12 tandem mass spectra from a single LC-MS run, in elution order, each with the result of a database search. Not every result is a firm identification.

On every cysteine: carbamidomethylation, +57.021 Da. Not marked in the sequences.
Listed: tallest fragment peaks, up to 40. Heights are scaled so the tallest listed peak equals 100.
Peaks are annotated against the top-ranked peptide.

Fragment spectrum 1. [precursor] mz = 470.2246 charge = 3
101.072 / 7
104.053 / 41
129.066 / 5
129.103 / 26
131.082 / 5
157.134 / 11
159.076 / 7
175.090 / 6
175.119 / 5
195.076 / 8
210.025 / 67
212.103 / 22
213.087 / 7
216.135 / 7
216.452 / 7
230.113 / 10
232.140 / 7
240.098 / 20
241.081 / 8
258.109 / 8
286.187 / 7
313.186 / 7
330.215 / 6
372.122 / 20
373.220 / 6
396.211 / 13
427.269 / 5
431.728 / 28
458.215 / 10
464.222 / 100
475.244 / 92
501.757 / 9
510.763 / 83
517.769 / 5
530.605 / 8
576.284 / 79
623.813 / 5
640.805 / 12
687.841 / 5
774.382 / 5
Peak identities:
  175.119 y_1
  232.140 y_2
  396.211 y_7^2+
  431.728 y_8^2+
  475.244 y_9^2+
  510.763 y_10^2+
  576.284 y_11^2+
  640.805 y_12^2+
  258.109 b_2
  774.382 y_7-NH3
  501.757 y_10-H2O^2+
  240.098 b_2-H2O
  241.081 b_2-NH3
  372.122 b_3-NH3
  101.072 a_1
  230.113 a_2
  464.222 p-H2O^3+
  131.082 internal AS-CO
  159.076 internal AS
  104.053 immonium M
Peptide: QEMASASSSQR[Methyl]GR
Chance of being right: 80%
Observed mass: 1407.652 Da

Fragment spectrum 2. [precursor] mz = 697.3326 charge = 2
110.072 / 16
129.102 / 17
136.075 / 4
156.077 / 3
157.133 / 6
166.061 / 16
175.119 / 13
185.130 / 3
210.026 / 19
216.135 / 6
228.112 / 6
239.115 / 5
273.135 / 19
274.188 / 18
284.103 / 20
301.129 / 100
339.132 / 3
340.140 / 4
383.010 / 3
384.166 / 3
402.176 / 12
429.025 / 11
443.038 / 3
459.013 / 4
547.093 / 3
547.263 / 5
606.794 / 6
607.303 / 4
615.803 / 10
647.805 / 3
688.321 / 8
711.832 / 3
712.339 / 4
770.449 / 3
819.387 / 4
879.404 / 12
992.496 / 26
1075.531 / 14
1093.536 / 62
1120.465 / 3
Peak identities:
  175.119 y_1
  274.188 y_2
  879.404 y_8
  992.496 y_9
  1093.536 y_10
  615.803 y_11^2+
  301.129 b_2
  402.176 b_3
  1120.465 b_10
  1075.531 y_10-H2O
  606.794 y_11-H2O^2+
  384.166 b_3-H2O
  273.135 a_2
  688.321 p-H2O^2+
  239.115 internal HT
  110.072 immonium H
  136.075 immonium Y
Peptide: YHTINGHN[Ammonia-loss]AEVR
Chance of being right: 35%
Other contenders: YHTIN[Ammonia-loss]GHNAEVR (35%)
Positional isomers that this scan does not fully resolve.
Observed mass: 1392.651 Da

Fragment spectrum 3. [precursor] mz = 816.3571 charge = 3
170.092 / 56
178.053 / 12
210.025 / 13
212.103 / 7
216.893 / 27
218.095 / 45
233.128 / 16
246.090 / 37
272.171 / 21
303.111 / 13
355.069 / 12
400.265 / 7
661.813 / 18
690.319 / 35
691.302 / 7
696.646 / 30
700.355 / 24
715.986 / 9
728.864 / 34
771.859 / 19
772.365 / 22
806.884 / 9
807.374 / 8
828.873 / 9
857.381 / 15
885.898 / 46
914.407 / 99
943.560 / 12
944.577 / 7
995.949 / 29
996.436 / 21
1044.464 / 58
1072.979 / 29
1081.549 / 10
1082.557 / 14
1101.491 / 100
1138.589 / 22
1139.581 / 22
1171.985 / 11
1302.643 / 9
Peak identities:
  661.813 y_15^2+
  690.319 y_16^2+
  771.859 y_17^2+
  828.873 y_18^2+
  857.381 y_19^2+
  885.898 y_20^2+
  914.407 y_21^2+
  995.949 y_22^2+
  1044.464 y_23^2+
  1072.979 y_24^2+
  1101.491 y_25^2+
  246.090 b_2
  303.111 b_3
  218.095 a_2
  212.103 internal GGP
  772.365 y_17^2+ iso1
Peptide: NMGGPYGGGNYGPGGSGGSGGYGGR[Methyl]SR
Chance of being right: 30%
Observed mass: 2446.049 Da

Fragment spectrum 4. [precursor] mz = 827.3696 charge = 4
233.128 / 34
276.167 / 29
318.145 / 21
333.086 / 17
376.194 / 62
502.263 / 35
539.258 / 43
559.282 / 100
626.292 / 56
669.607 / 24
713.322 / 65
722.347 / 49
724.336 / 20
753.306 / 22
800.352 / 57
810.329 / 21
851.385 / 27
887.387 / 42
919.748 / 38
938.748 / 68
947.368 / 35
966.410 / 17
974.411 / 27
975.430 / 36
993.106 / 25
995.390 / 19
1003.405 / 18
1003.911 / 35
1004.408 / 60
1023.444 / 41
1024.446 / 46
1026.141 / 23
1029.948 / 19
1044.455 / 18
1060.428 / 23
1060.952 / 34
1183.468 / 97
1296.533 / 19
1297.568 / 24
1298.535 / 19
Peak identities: -
Peptide: no confident match
Observed mass: 3305.449 Da

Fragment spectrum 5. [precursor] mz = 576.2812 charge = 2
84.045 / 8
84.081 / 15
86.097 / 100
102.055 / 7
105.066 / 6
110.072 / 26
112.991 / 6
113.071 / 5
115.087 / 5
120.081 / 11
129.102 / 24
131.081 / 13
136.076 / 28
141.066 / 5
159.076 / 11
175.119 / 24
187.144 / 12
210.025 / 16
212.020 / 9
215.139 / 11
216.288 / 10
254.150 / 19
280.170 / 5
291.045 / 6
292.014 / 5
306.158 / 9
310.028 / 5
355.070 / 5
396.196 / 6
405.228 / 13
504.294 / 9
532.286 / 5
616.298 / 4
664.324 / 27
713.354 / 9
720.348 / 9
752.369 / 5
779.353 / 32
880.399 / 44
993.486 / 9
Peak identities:
  175.119 y_1
  306.158 y_2
  405.228 y_3
  504.294 y_4
  664.324 y_5
  779.353 y_6
  880.399 y_7
  993.486 y_8
  159.076 b_2
  141.066 b_2-H2O
  254.150 b_3-H2O
  131.081 a_2
  187.144 internal TL-CO
  215.139 internal TL
  86.097 immonium L/I
Peptide: GTLTDCVVMR
Chance of being right: 99%
PTMs: only the fixed ones
Observed mass: 1150.548 Da
Residues whose order the peaks leave open: G1-T2

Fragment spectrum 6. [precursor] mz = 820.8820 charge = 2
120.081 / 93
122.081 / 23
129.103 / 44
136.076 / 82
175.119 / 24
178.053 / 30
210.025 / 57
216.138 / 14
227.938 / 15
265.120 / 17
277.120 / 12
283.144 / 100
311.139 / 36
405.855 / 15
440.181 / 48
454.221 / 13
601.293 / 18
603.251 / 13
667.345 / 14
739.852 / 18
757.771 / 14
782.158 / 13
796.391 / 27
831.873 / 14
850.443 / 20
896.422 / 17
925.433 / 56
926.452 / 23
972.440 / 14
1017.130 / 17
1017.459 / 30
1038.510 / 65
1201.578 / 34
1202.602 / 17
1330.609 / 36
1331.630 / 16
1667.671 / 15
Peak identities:
  175.119 y_1
  667.345 y_5
  796.391 y_6
  925.433 y_7
  1038.510 y_8
  1201.578 y_9
  601.293 y_9^2+
  1330.609 y_10
  311.139 b_2
  440.181 b_3
  603.251 b_4
  454.221 y_7-H2O^2+
  283.144 a_2
  120.081 immonium F
  136.076 immonium Y
Peptide: YFEYIEENKYSR
Chance of being right: 99%
PTMs: none
From protein: Heterogeneous nuclear ribonucleoprotein U (HNRNPU, Q00839)
Species: Homo sapiens
Observed mass: 1639.749 Da
Residues whose order the peaks leave open: Y1-F2, N8-S11

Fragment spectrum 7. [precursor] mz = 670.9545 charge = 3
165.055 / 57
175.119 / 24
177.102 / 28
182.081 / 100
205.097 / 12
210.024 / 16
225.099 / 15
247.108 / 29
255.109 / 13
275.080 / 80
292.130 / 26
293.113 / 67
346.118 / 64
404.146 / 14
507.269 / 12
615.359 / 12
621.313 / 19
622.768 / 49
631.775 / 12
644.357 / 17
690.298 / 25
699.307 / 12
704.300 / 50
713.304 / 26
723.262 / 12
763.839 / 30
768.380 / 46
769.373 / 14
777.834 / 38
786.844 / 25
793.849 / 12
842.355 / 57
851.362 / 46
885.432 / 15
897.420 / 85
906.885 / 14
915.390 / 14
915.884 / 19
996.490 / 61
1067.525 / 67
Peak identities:
  182.081 y_1
  631.775 b_10^2+
  713.304 b_11^2+
  786.844 b_12^2+
  851.362 b_13^2+
  915.390 b_14^2+
  292.130 y_2-H2O
  293.113 y_2-NH3
  723.262 b_6-H2O
  622.768 b_10-H2O^2+
  704.300 b_11-H2O^2+
  777.834 b_12-H2O^2+
  842.355 b_13-H2O^2+
  906.885 b_14-NH3^2+
  915.884 b_14^2+ iso1
Peptide: EDTEEHHLRDYFEQY
Chance of being right: 90%
PTMs: none
Observed mass: 2009.842 Da
Residues whose order the peaks leave open: E1-D10

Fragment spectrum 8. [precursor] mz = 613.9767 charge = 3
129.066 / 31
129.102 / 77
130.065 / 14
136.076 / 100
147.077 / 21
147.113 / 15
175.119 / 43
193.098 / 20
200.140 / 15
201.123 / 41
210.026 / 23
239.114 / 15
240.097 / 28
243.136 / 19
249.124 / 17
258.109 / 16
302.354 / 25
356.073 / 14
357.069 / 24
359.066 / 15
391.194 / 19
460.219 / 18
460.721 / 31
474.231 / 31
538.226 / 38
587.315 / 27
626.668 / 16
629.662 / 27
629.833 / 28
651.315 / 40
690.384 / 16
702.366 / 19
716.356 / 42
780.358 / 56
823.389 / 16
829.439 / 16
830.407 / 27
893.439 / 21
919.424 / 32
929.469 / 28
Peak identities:
  175.119 y_1
  391.194 y_3
  538.226 y_4
  651.315 y_5
  780.358 y_6
  893.439 y_7
  258.109 b_2
  474.231 y_4-CH4SO
  587.315 y_5-CH4SO
  829.439 y_7-CH4SO
  240.097 b_2-H2O
  830.407 b_7-H2O
  929.469 b_8-H2O
  716.356 b_12-H2O^2+
  243.136 internal IE
  136.076 immonium Y
Peptide: EQYGKIEVIEIM[Oxidation]TDR
Chance of being right: 99%
PTMs: oxidation on M12
Observed mass: 1838.908 Da
Residues whose order the peaks leave open: E1-Q2, Y3-V8, T13-D14

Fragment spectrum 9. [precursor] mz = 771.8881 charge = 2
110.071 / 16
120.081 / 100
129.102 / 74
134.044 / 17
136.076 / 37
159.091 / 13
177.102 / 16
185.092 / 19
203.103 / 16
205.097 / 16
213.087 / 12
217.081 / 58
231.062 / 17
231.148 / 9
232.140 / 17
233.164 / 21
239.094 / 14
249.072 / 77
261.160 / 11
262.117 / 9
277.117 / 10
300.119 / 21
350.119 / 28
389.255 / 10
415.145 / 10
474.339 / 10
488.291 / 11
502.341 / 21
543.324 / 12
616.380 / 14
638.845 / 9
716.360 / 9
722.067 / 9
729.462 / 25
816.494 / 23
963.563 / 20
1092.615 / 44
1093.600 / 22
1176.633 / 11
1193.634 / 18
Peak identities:
  134.044 y_1
  249.072 y_2
  350.119 y_3
  389.255 b_3
  502.341 b_4
  616.380 b_6
  729.462 b_7
  816.494 b_8
  963.563 b_9
  1092.615 b_10
  231.062 y_2-H2O
  1176.633 b_11-NH3
  638.845 b_12-H2O^2+
  474.339 a_4
  185.092 internal TT-H2O
  203.103 internal TT
  217.081 internal TD
  233.164 internal LF-CO
  261.160 internal LF
  277.117 internal FE
  120.081 immonium F
Peptide: KLFIGGLSFETTDD
Chance of being right: 99%
PTMs: none
From protein: Heterogeneous nuclear ribonucleoprotein A3 (HNRNPA3, P51991)
Species: Homo sapiens
Observed mass: 1541.762 Da
Residues whose order the peaks leave open: K1-F3

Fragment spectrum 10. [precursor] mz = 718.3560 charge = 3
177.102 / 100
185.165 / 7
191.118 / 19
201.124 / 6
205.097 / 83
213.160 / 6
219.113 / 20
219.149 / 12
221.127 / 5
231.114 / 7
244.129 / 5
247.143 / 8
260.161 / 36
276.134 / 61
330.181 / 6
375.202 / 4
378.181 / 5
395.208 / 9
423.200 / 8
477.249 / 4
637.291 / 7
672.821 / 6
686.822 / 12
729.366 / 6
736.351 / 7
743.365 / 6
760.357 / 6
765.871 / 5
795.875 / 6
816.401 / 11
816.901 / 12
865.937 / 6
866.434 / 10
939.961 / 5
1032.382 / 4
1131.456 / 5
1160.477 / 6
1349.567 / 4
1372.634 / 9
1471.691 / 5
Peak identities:
  260.161 y_2
  765.871 y_13^2+
  816.401 y_14^2+
  865.937 y_15^2+
  205.097 b_2
  276.134 b_3
  423.200 b_4
  177.102 a_2
  395.208 a_4
  185.165 internal IV-CO
  191.118 internal FA-CO
  201.124 internal VT
  213.160 internal IV
  219.113 internal FA
  219.149 internal FV-CO
  244.129 internal DK
  247.143 internal FV
  816.901 y_14^2+ iso1
  866.434 y_15^2+ iso1
Peptide: GFAFVTFDDHDSVDKIVIQ
Chance of being right: 90%
PTMs: none
Observed mass: 2152.046 Da
Residues whose order the peaks leave open: G1-F2, F7-V17, I18-Q19

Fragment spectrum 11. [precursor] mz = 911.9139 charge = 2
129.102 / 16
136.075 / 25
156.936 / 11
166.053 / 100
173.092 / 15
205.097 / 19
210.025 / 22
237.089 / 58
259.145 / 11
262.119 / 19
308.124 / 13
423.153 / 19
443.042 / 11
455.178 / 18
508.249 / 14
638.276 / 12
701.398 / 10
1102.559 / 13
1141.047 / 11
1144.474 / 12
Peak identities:
  166.053 y_1
  237.089 y_2
  308.124 y_3
  423.153 y_4
  205.097 b_2
  262.119 b_3
  508.249 b_5
  173.092 y_2-CH4SO
  136.075 immonium Y
Peptide: GFGFVTYATVEEVDAAM[Oxidation]
Chance of being right: 90%
PTMs: oxidation on M17
Observed mass: 1821.813 Da
Residues whose order the peaks leave open: G1-F2, F4-V5, T6-V13

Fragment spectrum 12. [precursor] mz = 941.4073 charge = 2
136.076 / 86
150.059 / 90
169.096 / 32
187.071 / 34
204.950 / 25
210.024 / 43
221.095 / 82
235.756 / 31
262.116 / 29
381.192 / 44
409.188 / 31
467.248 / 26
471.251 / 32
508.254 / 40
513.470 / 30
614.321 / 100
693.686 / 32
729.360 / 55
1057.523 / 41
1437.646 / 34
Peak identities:
  150.059 y_1
  221.095 y_2
  262.116 b_3
  409.188 b_4
  508.254 b_5
  381.192 a_4
  136.076 immonium Y
Peptide: GFGFVTYSCVEEVDAAM
Chance of being right: 90%
PTMs: only the fixed ones
From protein: Heterogeneous nuclear ribonucleoprotein A3 (HNRNPA3, P51991)
Species: Homo sapiens
Observed mass: 1880.800 Da
Residues whose order the peaks leave open: G1-G3, T6-A15

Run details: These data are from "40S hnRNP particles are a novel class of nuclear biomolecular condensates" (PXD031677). The sample derives from Homo sapiens. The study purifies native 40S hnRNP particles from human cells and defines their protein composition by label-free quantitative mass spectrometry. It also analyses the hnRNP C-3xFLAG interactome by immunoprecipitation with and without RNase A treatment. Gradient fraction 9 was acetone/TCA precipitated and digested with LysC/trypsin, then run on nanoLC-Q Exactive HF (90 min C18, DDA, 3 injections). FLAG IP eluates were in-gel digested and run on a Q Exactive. Enzyme used for proteolysis: trypsin.